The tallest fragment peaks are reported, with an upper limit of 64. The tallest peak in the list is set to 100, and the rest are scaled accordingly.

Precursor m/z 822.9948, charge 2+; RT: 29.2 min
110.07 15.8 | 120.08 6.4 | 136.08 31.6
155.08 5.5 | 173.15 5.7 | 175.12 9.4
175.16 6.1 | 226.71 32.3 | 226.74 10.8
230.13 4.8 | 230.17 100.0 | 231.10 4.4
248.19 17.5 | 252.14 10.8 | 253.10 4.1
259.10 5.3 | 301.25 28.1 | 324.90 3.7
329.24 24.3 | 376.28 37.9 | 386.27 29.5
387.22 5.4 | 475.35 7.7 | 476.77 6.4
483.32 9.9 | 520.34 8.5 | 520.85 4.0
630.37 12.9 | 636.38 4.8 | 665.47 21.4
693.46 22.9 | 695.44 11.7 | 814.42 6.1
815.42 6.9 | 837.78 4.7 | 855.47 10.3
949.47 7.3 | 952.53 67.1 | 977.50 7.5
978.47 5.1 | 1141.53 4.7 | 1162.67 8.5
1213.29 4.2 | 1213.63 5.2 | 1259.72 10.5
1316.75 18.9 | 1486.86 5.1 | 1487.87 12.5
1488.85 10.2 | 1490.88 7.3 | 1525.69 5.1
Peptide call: (+229.16)-VGPPLPC(+57.02)GYVK(+229.16) (confidence 0.99)
Formula: C71[13C]8H127N15[15N]2O18S | Monoisotopic mass: 1643.9475 Da | Intensity explained: 66% | Cleavages seen: 8 of 10 | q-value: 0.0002 | Order not fixed by the main ion series: P4-L5, G8-Y9
Fragment matches:
y1: 376.28
y2: 475.35
y4: 695.44
y5: 855.47
y6: 952.53
y6 2+: 476.77
y8: 1162.67
y9: 1259.72
y9 2+: 630.37
y10: 1316.75
b1: 329.24
b2: 386.27
b3: 483.32
b5: 693.46
a1: 301.25
a5: 665.47
int GP: 155.08
int GPP: 252.14
immonium Y: 136.08
whole tag: 230.17

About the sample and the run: Sample organism: Arabidopsis thaliana. The sample: material: whole seedlings. The protein sample was treated with trypsin for digestion. Fragmentation was carried out by HCD, with Q Exactive as the instrument.